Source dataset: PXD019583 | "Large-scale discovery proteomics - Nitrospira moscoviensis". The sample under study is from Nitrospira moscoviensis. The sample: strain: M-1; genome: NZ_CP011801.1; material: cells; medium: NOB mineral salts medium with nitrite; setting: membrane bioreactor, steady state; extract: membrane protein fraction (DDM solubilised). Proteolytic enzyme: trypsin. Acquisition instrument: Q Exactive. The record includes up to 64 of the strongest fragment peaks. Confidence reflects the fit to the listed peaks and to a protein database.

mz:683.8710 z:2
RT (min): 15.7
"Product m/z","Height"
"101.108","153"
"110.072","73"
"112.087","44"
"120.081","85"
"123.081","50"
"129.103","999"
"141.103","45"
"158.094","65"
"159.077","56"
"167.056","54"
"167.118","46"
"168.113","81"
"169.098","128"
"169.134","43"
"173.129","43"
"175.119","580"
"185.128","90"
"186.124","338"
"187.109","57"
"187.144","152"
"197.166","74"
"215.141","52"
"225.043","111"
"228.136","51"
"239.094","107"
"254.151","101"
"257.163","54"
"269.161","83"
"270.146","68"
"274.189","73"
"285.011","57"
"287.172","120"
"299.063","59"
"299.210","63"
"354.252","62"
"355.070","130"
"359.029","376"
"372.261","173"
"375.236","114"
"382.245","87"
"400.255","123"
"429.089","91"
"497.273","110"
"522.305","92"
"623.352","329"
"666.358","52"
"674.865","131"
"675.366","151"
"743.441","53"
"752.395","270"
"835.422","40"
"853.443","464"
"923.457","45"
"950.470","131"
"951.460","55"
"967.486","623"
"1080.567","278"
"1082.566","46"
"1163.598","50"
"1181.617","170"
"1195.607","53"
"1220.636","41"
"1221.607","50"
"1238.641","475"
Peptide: KGTLNTETFTVR
Reliability: 99%
Lower-ranked matches: none close
PTMs: none; Backbone bonds with an ion: 11 of 11; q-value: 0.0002; From protein: Large ribosomal subunit protein bL19 (rplS, A0A0K2GG95); Residues the ladder does not order: none
Assigned peaks: {"a1": 101.108, "immonium R-NH3": 112.087, "immonium F": 120.081, "y1-NH3": 158.094, "internal-GT": 159.077, "b2-H2O": 168.113, "b2-NH3": 169.098, "y1": 175.119, "b2": 186.124, "internal-TL-CO": 187.144, "internal-TL": 215.141, "internal-LN": 228.136, "y2-NH3": 257.163, "b3-H2O": 269.161, "b3-NH3": 270.146, "y2": 274.189, "b3": 287.172, "a4": 372.261, "y3": 375.236, "b4-H2O": 382.245, "b4": 400.255, "b5-NH3": 497.273, "y4": 522.305, "y5": 623.352, "parent-H2O++": 674.865, "parent-H2O++ iso1": 675.366, "y6": 752.395, "y7": 853.443, "y8": 967.486, "y9": 1080.567, "y10-H2O": 1163.598, "y10": 1181.617, "y11-H2O": 1220.636, "y11-NH3": 1221.607, "y11": 1238.641}